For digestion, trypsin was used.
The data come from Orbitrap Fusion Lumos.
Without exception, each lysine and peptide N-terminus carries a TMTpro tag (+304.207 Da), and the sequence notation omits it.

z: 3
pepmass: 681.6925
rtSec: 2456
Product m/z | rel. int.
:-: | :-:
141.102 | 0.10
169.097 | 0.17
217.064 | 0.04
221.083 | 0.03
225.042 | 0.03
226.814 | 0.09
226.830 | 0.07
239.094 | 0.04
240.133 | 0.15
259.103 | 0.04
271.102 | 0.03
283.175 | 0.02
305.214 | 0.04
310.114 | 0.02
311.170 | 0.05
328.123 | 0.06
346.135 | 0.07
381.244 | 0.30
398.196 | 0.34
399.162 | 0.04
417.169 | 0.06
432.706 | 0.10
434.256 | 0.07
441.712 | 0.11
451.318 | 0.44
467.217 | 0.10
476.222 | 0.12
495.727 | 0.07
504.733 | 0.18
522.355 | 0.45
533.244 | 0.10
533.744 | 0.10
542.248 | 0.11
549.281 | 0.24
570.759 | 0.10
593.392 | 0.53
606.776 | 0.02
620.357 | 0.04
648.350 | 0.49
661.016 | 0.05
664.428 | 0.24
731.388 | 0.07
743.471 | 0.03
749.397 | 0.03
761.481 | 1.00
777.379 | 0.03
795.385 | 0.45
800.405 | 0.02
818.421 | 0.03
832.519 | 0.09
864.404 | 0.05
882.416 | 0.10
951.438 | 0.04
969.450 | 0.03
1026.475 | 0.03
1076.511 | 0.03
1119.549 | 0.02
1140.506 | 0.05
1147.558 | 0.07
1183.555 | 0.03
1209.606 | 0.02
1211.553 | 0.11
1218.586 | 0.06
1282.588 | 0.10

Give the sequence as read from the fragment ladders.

From precursor m/z 681.6925 and charge 3+, the neutral mass comes to 2042.056 Da.

y-ion ladder, read starting at the C-terminus, from H2O plus a proton (19.018):
y1 451.318: +432.300 = K(+304.21)
y2 522.355: +71.037 = A
y3 593.392: +71.037 = A
y4 664.428: +71.036 = A
y5 761.481: +97.053 = P
y6 832.519: +71.038 = A
Gap from the last y ion to MH+: 1210.54 = an unread stretch

b series read N-terminus first; origin at a proton (1.007):
b1 434.256: +433.249 = E with the terminal +304.21
b2 549.281: +115.025 = D
b3 648.350: +99.069 = V
b4 795.385: +147.035 = M(+15.99)
b5 882.416: +87.031 = S
b6 969.450: +87.034 = S
b7 1026.475: +57.025 = G
b ion 1140.506: +114.031 = perhaps N, or G + G
b ion 1211.553: +71.047 = A
b ion 1282.588: +71.035 = A

What the steps support is EDVM[Oxidation]SSG{114.031}AAPAAAK; they leave the rest open.

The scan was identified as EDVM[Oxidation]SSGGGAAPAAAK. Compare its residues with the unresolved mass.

The gap of 114.031 is GG, calculated 114.043.
Peptide mass: 2042.060 Da (calculated).

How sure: 99%
Fragment annotation:
  141.102 AP-CO internal
  169.097 AP internal
  240.133 AAP internal
  259.103 SGGG internal
  305.214 cleaved tag
  311.170 AAPA internal
  381.244 y5++
  434.256 b1
  451.318 y1
  522.355 y2
  549.281 b2
  593.392 y3
  620.357 a3
  648.350 b3
  664.428 y4
  731.388 b4-CH4SO
  761.481 y5
  777.379 b4-H2O
  795.385 b4
  818.421 b5-CH4SO
  832.519 y6
  864.404 b5-H2O
  882.416 b5
  951.438 b6-H2O
  969.450 b6
  1026.475 b7
  1076.511 b9-CH4SO
  1140.506 b9
  1147.558 b10-CH4SO
  1183.555 a10
  1211.553 b10
  1218.586 b11-CH4SO
  1282.588 b11